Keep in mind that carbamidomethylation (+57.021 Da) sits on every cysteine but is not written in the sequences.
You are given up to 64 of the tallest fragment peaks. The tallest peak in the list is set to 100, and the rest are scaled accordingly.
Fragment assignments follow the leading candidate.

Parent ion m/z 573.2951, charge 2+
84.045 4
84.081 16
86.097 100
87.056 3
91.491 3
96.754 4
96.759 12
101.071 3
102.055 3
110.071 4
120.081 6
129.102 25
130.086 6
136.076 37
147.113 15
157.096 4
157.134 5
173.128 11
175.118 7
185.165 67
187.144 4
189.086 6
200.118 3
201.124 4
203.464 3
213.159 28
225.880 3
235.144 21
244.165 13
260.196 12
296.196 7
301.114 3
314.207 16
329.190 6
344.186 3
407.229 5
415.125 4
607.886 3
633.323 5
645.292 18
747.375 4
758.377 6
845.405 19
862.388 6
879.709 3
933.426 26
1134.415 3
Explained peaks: 147.113 y1, 244.165 y2, 407.229 y3, 633.323 y5, 862.388 y7, 933.426 y8, 213.159 b2, 129.102 y1-18, 130.086 y1-17, 185.165 a2, 301.114 internal-ADN, 84.045 Imm-E-18, 84.081 Imm-K-17, 86.097 Imm-L/I, 87.056 Imm-N, 102.055 Imm-E, 136.076 Imm-Y
Proposed sequence: VLADNPEYPK (firm)
Modified residues: none | Monoisotopic mass: 1144.5764 Da | Mass error: -0.7 ppm | Intensity explained: 63% | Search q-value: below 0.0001 | Neutral mass: 1144.576 Da
Apparently also in the isolation window: STISLGSGDGPR, 2+, precursor 573.79. Ions: 175.118 y1, 189.086 b2, 329.190 y3, 645.292 y7, 758.377 y8, 845.405 y9

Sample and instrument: The sample originates from Trichoplax sp. H2. Sample conditions: material: whole animals. The proteins were cleaved with trypsin. Tandem mass spectra were obtained on Q Exactive by means of HCD fragmentation.